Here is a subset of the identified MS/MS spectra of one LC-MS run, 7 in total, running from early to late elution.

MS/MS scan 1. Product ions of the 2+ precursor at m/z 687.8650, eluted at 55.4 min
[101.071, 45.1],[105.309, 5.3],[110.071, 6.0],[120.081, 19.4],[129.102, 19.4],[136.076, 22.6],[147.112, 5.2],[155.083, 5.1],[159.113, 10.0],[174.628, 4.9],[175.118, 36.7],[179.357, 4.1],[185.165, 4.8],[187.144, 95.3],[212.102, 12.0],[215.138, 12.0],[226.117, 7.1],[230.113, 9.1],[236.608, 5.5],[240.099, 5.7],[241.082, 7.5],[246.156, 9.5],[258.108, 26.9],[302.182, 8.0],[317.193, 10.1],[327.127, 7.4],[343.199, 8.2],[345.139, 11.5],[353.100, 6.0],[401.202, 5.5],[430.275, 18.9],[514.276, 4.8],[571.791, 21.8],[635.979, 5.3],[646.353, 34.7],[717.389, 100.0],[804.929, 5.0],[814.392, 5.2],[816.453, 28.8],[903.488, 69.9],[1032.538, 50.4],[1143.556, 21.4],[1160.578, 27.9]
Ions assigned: Q immonium 101.071, y1 175.118, a2 187.144, b2 215.138, int(QE-CO) 230.113, int(QE-H2O) 240.099, y2 246.156, int(QE) 258.108, y3 317.193, int(QES-H2O) 327.127, b3 343.199, int(QES) 345.139, int(ASEL) 401.202, y4 430.275, y11-H2O++ 571.791, y6 646.353, y7 717.389, y8 816.453, y9 903.488, y10 1032.538, y11-NH3 1143.556, y11 1160.578
Best hit: TLQESVASELAAR
Certainty: 99%
Chemical formula: C57H99N17O22

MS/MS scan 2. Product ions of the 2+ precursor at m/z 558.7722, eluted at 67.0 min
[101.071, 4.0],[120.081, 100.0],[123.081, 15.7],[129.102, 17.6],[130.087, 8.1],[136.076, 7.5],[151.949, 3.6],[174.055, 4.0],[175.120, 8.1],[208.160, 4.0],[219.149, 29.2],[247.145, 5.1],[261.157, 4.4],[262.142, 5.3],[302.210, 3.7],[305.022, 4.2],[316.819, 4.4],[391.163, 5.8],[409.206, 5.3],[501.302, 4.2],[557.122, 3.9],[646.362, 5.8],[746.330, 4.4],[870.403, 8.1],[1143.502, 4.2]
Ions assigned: Q immonium 101.071, F immonium 120.081, y1-H2O 129.102, y1-NH3 130.087, a2 219.149, b2 247.145, y2 262.142, int(FQD) 391.163, y3 409.206, y7 870.403
Best hit: VFFQDAFDK
Certainty: 90%
Chemical formula: C54H73N11O15

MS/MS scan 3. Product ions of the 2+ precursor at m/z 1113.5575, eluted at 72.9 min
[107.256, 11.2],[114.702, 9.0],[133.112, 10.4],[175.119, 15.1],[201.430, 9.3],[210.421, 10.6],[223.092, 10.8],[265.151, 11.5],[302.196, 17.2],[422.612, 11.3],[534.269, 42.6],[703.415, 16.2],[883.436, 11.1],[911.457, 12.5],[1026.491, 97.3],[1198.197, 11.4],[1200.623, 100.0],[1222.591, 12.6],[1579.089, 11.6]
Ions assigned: y1 175.119, b4 534.269, y7 703.415, b7 911.457, b8 1026.491, y12 1200.623
Best hit: YRVDTLYDGPLDDATATAIR
Certainty: 90%
Chemical formula: C97H152N26O34

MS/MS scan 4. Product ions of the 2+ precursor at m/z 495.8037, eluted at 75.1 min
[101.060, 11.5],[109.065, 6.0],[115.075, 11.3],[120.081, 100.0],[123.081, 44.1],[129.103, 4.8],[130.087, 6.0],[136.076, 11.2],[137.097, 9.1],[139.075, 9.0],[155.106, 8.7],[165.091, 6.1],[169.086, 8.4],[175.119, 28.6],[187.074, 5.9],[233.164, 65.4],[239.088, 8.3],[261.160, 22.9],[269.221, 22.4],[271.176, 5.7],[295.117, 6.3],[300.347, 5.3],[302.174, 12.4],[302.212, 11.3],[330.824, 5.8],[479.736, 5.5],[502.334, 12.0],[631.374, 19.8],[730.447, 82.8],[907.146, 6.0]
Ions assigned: F immonium 120.081, y1 175.119, a2 233.164, b2 261.160, y2-NH3 271.176, y4 502.334, y5 631.374, y6 730.447
Best hit: FIVETLIR
Certainty: 99%
Chemical formula: C47H79N11O12

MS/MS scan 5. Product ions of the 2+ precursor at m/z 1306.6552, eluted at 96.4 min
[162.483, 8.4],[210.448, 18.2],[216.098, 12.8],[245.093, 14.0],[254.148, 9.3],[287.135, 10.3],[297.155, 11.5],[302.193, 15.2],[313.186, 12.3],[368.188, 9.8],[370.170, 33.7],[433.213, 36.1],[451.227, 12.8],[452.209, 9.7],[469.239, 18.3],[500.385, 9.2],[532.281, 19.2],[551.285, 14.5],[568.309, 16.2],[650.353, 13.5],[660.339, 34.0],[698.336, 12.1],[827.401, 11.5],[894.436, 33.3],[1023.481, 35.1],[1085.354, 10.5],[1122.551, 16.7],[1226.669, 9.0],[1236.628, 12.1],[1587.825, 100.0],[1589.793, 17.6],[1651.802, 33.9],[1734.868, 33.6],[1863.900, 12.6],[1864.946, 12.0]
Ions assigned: int(NTA) 287.135, b3 313.186, y4 433.213, y5 532.281, b6-H2O 568.309, y6 660.339, y8 894.436, y9 1023.481, y10 1122.551, y15 1651.802, y16-CH4SO 1734.868
Best hit: VVNTATVEFPM(ox)TALVEAYQVGNSR
Certainty: 90%
Chemical formula: C114H182N30O38S

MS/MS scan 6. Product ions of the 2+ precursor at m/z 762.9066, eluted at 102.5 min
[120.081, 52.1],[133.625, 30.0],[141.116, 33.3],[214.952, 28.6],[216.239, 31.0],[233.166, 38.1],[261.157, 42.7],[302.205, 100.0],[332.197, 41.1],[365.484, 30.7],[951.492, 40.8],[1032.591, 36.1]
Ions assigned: F immonium 120.081, a2 233.166, b2 261.157, b3 332.197, y8 951.492
Best hit: LFALEELGNIYSR
Certainty: 90%
Chemical formula: C70H109N17O21

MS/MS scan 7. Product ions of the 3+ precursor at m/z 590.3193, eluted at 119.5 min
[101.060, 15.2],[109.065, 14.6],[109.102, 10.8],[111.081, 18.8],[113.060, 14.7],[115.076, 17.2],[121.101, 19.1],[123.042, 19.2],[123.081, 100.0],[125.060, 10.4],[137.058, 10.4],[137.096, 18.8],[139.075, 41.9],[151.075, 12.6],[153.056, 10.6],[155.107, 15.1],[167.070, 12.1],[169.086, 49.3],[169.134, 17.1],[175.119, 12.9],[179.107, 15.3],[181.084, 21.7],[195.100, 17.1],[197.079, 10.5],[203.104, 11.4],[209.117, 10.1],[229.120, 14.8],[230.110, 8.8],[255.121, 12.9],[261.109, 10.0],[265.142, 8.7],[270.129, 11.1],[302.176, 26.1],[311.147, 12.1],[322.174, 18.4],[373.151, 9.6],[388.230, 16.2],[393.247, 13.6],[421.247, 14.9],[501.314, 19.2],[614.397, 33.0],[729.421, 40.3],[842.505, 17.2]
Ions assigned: y1 175.119, a2 203.104, y3 388.230, y4 501.314, y5 614.397, y6 729.421, y7 842.505
Best hit: TETPNAEALLDLLVNR
Certainty: 90%
Chemical formula: C76H129N21O27

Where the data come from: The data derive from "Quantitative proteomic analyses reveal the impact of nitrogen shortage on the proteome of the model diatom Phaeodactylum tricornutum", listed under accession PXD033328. Origin (species): Phaeodactylum tricornutum. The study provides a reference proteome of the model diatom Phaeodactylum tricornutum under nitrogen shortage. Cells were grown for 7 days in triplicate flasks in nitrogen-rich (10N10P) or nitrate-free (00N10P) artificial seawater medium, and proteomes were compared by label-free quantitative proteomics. Experimental condition: strain: Pt1 CCMP2561; material: cells; time: 7 days. Enzyme: trypsin. Instrument used: Q Exactive HF. Fragmentation used: HCD.